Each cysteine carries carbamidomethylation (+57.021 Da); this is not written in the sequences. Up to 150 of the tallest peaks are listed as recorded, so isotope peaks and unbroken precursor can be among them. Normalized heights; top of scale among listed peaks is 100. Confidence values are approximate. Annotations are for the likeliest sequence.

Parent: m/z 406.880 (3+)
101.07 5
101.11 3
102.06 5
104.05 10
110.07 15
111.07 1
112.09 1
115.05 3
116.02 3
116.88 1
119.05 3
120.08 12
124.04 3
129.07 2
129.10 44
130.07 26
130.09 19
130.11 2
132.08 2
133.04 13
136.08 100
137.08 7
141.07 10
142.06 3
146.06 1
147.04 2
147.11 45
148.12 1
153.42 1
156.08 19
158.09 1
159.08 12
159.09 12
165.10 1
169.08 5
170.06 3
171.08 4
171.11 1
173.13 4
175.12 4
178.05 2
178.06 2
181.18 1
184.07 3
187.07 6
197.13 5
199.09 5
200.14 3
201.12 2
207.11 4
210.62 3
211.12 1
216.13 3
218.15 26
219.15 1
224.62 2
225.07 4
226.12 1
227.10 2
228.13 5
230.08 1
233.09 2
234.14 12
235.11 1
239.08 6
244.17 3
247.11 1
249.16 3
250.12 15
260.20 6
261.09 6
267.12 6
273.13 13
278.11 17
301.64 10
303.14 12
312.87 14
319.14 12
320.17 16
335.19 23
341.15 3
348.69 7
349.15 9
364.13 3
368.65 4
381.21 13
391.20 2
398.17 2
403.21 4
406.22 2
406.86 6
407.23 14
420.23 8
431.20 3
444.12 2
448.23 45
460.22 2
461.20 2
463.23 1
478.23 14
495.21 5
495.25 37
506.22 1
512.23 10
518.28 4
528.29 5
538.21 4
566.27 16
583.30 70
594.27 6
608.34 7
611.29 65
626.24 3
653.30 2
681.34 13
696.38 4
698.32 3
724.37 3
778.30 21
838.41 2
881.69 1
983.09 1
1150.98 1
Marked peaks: 101.07 Imm-Q, 101.11 Imm-K, 112.09 Imm-R-NH3, 129.10 y1-H2O, 130.09 y1-NH3, 130.11 y1-H2O iso1, 136.08 Imm-Y, 137.08 Imm-Y iso1, 147.11 y1, 148.12 y1 iso1, 200.14 y2-H2O, 201.12 y2-NH3, 207.11 internal-YA-CO, 218.15 y2, 219.15 y2 iso1, 224.62 b3²⁺, 228.13 internal-IN, 235.11 internal-YA, 250.12 internal-NY-CO, 278.11 internal-NY, 303.14 b2-NH3, 320.17 b2, 349.15 internal-NYA, 381.21 y3, 391.20 internal-YIN, 420.23 a3, 431.20 b3-NH3, 448.23 b3, 478.23 y4-NH3, 495.25 y4, 528.29 y8²⁺, 583.30 a4, 594.27 b4-NH3, 608.34 y5, 611.29 b4, 696.38 a5, 724.37 b5, 838.41 b6
Leading candidate: YRQYINYAK (0.99)
Modified residues: none
Bonds covered: 8 of 8
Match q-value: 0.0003
Protein: Integrin-binding sialoprotein (ibsp.L, B3SXQ6)
Taxon: Xenopus laevis
Measured neutral mass: 1217.618 Da
Order not shown by the fragments: none

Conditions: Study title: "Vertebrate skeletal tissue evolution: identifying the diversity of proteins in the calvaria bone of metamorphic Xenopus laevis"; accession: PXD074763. Sample source (organism): Xenopus laevis. Recorded for this sample: material: calvaria bone (frontoparietal); time: stage NF60 (metamorphic tadpole). Proteolysis was carried out with trypsin. Source instrument: Q Exactive HF-X. Where isotope peaks gave a fragment's charge, it was converted to its singly charged m/z.